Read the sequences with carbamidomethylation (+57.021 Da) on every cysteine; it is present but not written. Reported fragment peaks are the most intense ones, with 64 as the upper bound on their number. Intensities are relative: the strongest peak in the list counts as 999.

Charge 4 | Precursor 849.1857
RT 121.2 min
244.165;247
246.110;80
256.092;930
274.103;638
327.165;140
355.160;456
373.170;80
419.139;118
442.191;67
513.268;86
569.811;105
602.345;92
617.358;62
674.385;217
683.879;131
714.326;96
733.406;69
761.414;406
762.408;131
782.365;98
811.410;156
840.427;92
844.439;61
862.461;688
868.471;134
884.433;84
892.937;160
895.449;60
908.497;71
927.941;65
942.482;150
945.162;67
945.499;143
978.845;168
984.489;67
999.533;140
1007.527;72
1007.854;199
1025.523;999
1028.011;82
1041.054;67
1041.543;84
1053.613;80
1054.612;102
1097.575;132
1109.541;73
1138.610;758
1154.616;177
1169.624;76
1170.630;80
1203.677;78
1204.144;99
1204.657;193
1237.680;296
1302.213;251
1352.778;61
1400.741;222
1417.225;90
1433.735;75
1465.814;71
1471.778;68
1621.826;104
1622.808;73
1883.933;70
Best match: DASVSTDDPVVNLRPENLAYVIYTSGSTGKPK (high)
PTMs: none
Chemical formula: C148H237N39O52
Monoisotopic mass: 3392.7100 Da
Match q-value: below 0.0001
Protein: PvdJ (pvdJ, Q9I181)
Order not fixed by the main ion series: D1-S3, P9-V10, N12-L13, R14-L18, S27-K30, P31-K32
Annotation:
244.165: y2+
617.358: y6+
674.385: y7+
761.414: y8+
862.461: y9+
1025.523: y10+
513.268: y10++
1138.610: y11+
569.811: y11++
1237.680: y12+
1400.741: y13+
1471.778: y14+
1041.054: y19++
1154.616: y21++
1204.144: y22++
1302.213: y24++
868.471: y24+++
1417.225: y26++
945.162: y26+++
978.845: y27+++
1007.854: y28+++
274.103: b3+
373.170: b4+
256.092: b3-H2O+
355.160: b4-H2O+
442.191: b5-H2O+
246.110: a3+
419.139: internal-STDD
945.499: y26+++ iso1

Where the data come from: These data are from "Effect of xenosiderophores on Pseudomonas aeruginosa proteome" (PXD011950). The sample originates from Pseudomonas aeruginosa PAO1. Sample details: strain: PAO1; material: cell lysate; medium: iron-starvation medium. Protease: trypsin. Mass spectrometer: Q Exactive.